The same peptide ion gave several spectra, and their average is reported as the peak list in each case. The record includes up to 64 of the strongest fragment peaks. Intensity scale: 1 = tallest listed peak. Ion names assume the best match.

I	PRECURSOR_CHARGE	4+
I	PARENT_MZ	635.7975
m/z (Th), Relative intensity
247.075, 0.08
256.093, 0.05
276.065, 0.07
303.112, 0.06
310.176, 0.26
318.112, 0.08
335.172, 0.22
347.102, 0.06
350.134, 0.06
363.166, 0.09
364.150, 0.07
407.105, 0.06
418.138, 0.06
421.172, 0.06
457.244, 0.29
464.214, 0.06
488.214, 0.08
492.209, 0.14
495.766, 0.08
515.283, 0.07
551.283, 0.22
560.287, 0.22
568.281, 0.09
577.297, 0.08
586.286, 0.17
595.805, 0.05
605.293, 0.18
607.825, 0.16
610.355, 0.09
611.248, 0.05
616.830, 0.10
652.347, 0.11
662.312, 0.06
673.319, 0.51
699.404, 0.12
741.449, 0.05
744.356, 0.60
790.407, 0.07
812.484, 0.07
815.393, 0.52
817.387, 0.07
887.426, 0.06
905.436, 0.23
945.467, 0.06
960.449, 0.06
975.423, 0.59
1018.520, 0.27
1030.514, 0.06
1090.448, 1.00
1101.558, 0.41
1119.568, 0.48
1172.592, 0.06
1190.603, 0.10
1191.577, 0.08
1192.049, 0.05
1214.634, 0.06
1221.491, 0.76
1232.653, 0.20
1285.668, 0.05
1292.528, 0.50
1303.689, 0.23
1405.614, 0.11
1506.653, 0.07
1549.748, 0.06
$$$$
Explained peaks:
310.176 y2
457.244 y3
586.286 y4
673.319 y5
744.356 y6
815.393 y7
975.423 y8
488.214 y8(2+)
1090.448 y9
363.166 b4
492.209 b5
605.293 b6
662.312 b7
790.407 b8
905.436 b9
1018.520 b10
1119.568 b11
560.287 b11(2+)
1232.653 b12
616.830 b12(2+)
1303.689 b13
652.347 b13(2+)
568.281 y4-H2O
887.426 b9-H2O
1101.558 b11-H2O
551.283 b11-H2O(2+)
1214.634 b12-H2O
607.825 b12-H2O(2+)
1285.668 b13-H2O
335.172 a4
464.214 a5
577.297 a6
276.065 internal DC[Carbamidomethyl]
303.112 internal C[Carbamidomethyl]AA
347.102 internal DC[Carbamidomethyl]A
350.134 internal GYE
364.150 internal SEF
418.138 internal DC[Carbamidomethyl]AA
421.172 internal AGYE
Proposed peptides:
* AAGYELGKDITLAM[Oxidation]DC[Carbamidomethyl]AASEFYK (99%)
Mods: oxidation on M14 and carbamidomethylation on C16
Elemental formula: C111H170N26O38S2
Monoisotopic mass: 2539.1611 Da
Matched intensity: 74%
Source protein: Enolase (eno, P0A6P9)
Position in protein: 232-254
Residues whose order the peaks leave open: A1-Y4, Y22-K23

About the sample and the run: Origin (species): Escherichia coli. MS2 fragmentation method: HCD.